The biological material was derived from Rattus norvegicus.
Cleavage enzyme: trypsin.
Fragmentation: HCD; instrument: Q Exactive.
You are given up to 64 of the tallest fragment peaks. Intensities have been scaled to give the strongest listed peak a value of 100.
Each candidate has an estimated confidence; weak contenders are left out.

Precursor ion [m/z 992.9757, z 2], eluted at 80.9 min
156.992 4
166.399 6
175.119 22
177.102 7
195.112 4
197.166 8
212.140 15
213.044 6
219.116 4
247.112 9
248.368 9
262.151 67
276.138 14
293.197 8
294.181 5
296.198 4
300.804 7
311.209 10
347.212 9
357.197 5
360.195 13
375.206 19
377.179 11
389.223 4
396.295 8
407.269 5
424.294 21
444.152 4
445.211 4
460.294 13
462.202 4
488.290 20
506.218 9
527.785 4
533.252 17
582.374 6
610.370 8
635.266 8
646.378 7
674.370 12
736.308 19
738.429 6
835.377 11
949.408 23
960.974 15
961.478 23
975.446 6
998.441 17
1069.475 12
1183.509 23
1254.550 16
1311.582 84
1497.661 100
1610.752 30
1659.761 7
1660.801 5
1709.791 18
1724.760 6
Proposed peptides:
#1 KM[Oxidation]VIWGANAYVTEEDSR, probability 98%
Modifications: oxidation on M2; Chemical formula: C86H133N23O29S; Calculated mass: 1983.9360 Da; Precursor mass error: +0.4 ppm; Matched intensity: 80%; Cleavages seen: 15 of 16; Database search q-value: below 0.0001; Protein: Biphenyl hydrolase like (Bphl, F7FBS0); Organism: Rattus norvegicus; Measured neutral mass: 1983.937 Da; Stretches of unproven order: K1-M2
Peak identities:
- y_1, 175.12
- b_2-CH4SO, 212.14
- internal M[Oxidation]V-CO, 219.12
- internal M[Oxidation]V, 247.11
- y_2, 262.15
- b_2, 276.14
- b_3-CH4SO, 311.21
- a_3, 347.21
- b_3-H2O, 357.20
- internal M[Oxidation]VI, 360.20
- b_3, 375.21
- y_3, 377.18
- b_4-CH4SO, 424.29
- a_4, 460.29
- b_4, 488.29
- y_4, 506.22
- b_5-CH4SO, 610.37
- y_5, 635.27
- a_5, 646.38
- b_5, 674.37
- y_6, 736.31
- b_7-CH4SO, 738.43
- y_7, 835.38
- precursor-CH4SO 2+, 960.97
- precursor-CH4SO 2+ isotope, 961.48
- y_8, 998.44
- y_9, 1069.48
- y_10, 1183.51
- y_11, 1254.55
- y_12, 1311.58
- y_13, 1497.66
- y_14, 1610.75
- y_15, 1709.79